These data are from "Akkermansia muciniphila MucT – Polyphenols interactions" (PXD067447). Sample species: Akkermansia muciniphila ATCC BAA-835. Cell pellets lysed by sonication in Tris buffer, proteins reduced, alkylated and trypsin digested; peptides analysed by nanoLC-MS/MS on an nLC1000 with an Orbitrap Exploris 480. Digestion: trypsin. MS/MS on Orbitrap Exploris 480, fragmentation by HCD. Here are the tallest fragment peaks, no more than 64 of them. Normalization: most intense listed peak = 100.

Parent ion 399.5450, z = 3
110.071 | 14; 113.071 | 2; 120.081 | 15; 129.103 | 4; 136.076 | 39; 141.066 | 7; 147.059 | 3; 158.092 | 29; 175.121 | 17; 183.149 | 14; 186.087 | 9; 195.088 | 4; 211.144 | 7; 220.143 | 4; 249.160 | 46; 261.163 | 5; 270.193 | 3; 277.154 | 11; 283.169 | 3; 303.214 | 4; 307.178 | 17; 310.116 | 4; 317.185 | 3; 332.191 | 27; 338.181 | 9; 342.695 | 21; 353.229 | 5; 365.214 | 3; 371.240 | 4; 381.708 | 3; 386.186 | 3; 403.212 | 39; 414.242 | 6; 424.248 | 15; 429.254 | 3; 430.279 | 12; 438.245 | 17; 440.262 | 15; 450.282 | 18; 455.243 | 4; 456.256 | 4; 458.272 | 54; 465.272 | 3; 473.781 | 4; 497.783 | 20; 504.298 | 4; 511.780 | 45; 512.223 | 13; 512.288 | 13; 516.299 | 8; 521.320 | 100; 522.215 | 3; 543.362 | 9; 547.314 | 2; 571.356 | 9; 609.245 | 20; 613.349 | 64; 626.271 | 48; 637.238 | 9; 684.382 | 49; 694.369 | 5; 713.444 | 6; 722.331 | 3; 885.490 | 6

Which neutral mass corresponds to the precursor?
By the relation M = (m/z − 1.00728) × 3, M is 1195.613 Da.

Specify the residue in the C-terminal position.
R (arginine).

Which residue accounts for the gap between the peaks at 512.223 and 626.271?
The gap is 114.048, which matches asparagine (N), residue mass 114.043.

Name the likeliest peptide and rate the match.
1) RLTSINC[Propionamide]YR: good, 90%

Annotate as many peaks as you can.
immonium Y at 136.08; y1-NH3 at 158.09; y1 at 175.12; b2 at 270.19; y2 at 338.18; b3-H2O at 353.23; b3 at 371.24; a4 at 430.28; b4-H2O at 440.26; b4 at 458.27; y3 at 512.22; a5 at 543.36; b5 at 571.36; y4-NH3 at 609.25; y4 at 626.27; y5-NH3 at 722.33